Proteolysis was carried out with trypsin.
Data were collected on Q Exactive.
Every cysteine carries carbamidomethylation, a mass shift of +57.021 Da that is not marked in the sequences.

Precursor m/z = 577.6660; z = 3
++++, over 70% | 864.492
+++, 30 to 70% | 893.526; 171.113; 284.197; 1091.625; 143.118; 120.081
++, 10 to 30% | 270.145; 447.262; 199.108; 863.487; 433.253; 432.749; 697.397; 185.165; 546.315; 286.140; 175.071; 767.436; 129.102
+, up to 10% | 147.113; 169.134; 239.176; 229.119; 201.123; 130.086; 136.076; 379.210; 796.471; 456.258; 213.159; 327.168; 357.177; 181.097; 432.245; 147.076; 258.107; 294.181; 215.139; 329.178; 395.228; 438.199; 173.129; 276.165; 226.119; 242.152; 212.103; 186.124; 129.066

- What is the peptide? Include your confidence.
  GLLVEGAPTPVGALHATK
Conf.: 99%
Alternative assignments: nothing close

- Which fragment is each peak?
  129.066 [int GA]; 129.102 [y1-H2O+]; 130.086 [y1-NH3+]; 143.118 [a2+]; 147.113 [y1+]; 171.113 [b2+]; 181.097 [int PT-H2O]; 185.165 [int LV-CO]; 199.108 [int PT]; 201.123 [int VE-CO]; 213.159 [int LV]; 226.119 [int GAP]; 229.119 [int VE]; 242.152 [int GAL]; 258.107 [int EGA]; 270.145 [int APT]; 276.165 [y5-H2O++]; 284.197 [b3+]; 286.140 [int VEG]; 327.168 [int GAPT]; 357.177 [int VEGA]; 379.210 [int GALH]; 395.228 [int PTPV]; 447.262 [y9++]; 456.258 [y4+]; 546.315 [y11++]; 697.397 [y7+]; 796.471 [y8+]; 893.526 [y9+]; 1091.625 [b12+]